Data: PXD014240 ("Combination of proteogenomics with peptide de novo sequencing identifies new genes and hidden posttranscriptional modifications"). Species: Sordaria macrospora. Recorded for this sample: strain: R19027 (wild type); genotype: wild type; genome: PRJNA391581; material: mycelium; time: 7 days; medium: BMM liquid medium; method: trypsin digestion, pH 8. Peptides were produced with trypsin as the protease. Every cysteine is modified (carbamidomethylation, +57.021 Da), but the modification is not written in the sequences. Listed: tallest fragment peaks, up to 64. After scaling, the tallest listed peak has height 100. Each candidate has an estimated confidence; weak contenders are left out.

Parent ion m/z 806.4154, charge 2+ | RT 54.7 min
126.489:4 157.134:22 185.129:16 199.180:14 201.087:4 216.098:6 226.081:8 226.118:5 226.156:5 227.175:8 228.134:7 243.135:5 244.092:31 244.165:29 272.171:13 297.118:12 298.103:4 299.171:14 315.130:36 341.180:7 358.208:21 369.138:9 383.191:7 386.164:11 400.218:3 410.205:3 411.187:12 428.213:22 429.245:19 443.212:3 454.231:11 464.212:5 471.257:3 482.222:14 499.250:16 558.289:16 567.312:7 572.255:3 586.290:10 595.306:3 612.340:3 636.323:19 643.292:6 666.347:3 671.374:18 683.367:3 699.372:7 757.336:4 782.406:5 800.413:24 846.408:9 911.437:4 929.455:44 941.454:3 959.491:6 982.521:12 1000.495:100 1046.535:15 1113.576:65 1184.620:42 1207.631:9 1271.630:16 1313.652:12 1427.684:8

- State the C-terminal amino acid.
  Lysine, i.e. K.

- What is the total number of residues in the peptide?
  Peptide length = 15 residues.

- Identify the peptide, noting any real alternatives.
    ALNEALAEELEANPK [almost certain, 99%]

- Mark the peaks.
  157.13 -> a2, 185.13 -> b2, 201.09 -> internal-EA, 216.10 -> internal-NE-CO, 226.08 -> internal-NE-H2O, 226.16 -> y2-H2O, 228.13 -> internal-LN, 243.14 -> internal-EL, 244.09 -> internal-NE, 244.17 -> y2, 297.12 -> internal-NEA-H2O, 299.17 -> b3, 315.13 -> internal-NEA, 341.18 -> y3-NH3, 358.21 -> y3, 400.22 -> a4, 410.21 -> b4-H2O, 411.19 -> b4-NH3, 428.21 -> b4, 429.25 -> y4, 443.21 -> internal-LAEE, 471.26 -> a5, 482.22 -> b5-NH3, 499.25 -> b5, 558.29 -> y5, 595.31 -> b6-NH3, 612.34 -> b6, 666.35 -> b7-NH3, 671.37 -> y6, 683.37 -> b7, 782.41 -> y7-H2O, 800.41 -> y7, 911.44 -> y8-H2O, 929.46 -> y8, 941.45 -> b9, 1000.50 -> y9, 1113.58 -> y10, 1184.62 -> y11, 1313.65 -> y12, 1427.68 -> y13

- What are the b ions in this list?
  b2, b3, b4, b5, b6, b7 and b9.

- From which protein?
  Pyruvate dehydrogenase E1 component subunit beta (SMACR_01215, A0A8S8ZN94), residues 57 to 71.

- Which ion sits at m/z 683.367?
  What appears at m/z 683.367 is b7, namely the first 7 residues (ALNEALA), charge 1+.